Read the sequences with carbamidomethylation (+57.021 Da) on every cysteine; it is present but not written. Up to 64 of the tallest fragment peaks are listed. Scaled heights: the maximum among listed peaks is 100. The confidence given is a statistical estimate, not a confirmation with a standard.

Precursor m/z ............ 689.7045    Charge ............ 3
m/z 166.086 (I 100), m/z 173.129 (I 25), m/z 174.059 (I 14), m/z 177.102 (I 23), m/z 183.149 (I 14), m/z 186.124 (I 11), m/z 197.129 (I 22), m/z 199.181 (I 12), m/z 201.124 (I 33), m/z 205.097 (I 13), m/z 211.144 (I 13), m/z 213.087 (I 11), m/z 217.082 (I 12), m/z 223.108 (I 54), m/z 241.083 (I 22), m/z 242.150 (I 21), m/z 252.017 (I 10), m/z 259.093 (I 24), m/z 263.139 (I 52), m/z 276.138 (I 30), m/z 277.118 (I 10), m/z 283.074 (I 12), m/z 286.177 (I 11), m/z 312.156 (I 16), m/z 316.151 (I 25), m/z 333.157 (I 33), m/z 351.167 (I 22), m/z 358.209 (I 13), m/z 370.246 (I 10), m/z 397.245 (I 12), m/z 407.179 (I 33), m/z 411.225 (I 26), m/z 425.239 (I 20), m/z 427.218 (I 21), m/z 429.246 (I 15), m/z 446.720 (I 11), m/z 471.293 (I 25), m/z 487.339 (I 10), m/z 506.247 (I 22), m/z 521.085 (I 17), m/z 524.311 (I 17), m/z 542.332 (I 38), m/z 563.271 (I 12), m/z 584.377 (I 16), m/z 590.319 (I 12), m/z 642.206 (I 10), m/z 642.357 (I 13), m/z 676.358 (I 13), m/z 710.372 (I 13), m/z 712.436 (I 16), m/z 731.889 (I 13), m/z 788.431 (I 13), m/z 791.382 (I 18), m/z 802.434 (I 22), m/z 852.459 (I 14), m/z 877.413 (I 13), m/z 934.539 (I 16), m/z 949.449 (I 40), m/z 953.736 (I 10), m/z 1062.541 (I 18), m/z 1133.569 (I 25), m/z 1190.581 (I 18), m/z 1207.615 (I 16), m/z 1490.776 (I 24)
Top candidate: M(+15.99)KMVGLDTGLAGKTAIIQGF - fairly high; MKM(+15.99)VGLDTGLAGKTAIIQGF - very low
Positional isomers that this scan does not fully resolve.
Mods: oxidation on M1
Molecular formula: C91H155N23O27S2
Bonds covered: 16 of 19
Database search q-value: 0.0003
Source protein: Glutamate dehydrogenase (gdh-1, Q23621)
Measured neutral mass: 2066.092 Da
Identified fragments under the best match: 166.086 -> y1, 223.108 -> y2, 949.449 -> b9, 333.157 -> y3-H2O, 407.179 -> b3, 276.138 -> b2, 1133.569 -> b11, 1490.776 -> b15, 351.167 -> y3, 506.247 -> b4, 802.434 -> b16(2+), 242.150 -> int GLA, 791.382 -> b7, 1062.541 -> b10, 934.539 -> y9, 205.097 -> y2-H2O, 710.372 -> b14(2+), 358.209 -> int AGKT, 676.358 -> b6, 563.271 -> b5, 446.720 -> b8(2+), 286.177 -> int TAI, 370.246 -> int LAGK

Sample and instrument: The sample under study is from Caenorhabditis elegans. Conditions of this sample: strain: syp-4::ha(ie29); gfp::cosa-1(meIs8); genotype: HA-tagged SYP-4, GFP-tagged COSA-1; material: meiotic nuclei from germline; time: young adult (48 hours after L1); medium: peptone-enriched nematode growth medium with E. coli OP50; treatment: bait: anti-HA antibody (SYP-4::HA); extract: anti-HA immunoprecipitation, in-gel digestion. The digestion used chymotrypsin.